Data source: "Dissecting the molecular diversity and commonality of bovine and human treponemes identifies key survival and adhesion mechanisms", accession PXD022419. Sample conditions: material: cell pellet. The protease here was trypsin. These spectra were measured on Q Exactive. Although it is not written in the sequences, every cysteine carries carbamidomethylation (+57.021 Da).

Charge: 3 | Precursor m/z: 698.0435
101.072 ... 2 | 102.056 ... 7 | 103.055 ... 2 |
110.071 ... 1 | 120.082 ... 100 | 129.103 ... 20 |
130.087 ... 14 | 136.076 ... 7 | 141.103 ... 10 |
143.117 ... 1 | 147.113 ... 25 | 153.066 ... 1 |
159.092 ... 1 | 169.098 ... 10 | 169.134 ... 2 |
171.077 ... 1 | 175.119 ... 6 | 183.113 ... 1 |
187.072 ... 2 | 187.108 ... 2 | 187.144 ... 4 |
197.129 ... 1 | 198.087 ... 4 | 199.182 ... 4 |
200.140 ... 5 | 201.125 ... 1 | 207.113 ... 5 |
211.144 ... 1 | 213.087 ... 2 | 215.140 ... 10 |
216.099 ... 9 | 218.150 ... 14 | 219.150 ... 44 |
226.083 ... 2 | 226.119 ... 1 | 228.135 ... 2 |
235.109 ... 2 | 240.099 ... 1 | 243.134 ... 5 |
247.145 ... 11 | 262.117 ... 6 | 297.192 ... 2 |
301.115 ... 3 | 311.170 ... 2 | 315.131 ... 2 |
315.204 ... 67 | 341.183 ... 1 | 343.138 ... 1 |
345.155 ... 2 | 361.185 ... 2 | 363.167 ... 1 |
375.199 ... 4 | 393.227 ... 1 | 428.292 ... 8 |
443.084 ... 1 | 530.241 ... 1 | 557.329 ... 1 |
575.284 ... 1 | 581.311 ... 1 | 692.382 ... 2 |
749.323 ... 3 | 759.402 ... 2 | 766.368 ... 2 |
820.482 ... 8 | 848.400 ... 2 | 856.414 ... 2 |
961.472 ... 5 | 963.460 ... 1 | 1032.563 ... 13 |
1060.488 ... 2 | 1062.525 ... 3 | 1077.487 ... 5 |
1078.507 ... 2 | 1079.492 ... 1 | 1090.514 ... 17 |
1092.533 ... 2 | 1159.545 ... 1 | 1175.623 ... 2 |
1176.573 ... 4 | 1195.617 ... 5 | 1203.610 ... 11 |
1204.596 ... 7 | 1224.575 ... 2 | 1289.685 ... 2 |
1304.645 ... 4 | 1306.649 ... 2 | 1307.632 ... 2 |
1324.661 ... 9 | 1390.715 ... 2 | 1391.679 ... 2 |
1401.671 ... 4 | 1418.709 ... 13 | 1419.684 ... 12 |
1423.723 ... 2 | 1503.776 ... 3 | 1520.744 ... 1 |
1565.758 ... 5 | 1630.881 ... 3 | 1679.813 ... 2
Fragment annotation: y(1) at 147.113, y(2) at 218.150, y(3) at 315.204, y(4) at 428.292, y(5) at 557.329, y(13)^2 at 759.402, y(14) at 1630.881, b(2) at 247.145, b(3) at 361.185, y(1)-H2O at 129.103, y(1)-NH3 at 130.087, y(2)-H2O at 200.140, y(2)-NH3 at 201.125, y(3)-H2O at 297.192, a(2) at 219.150, PA-CO internal at 141.103, PA internal at 169.098, TL-CO internal at 187.144, TL-H2O internal at 197.129, NT-H2O internal at 198.087, SF-CO internal at 207.113, IP internal at 211.144, TL internal at 215.140, NT internal at 216.099, SF internal at 235.109, IE internal at 243.134, FN internal at 262.117, FNT-H2O internal at 345.155, FNT internal at 363.167, imm E at 102.056, imm F at 120.082
ID: VFNTLSFERNDVIEIPAK (0.99)
Elemental formula: C95H150N24O29
Error: +4.1 ppm
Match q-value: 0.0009
Order not shown by the fragments: V1-F2, S6-I13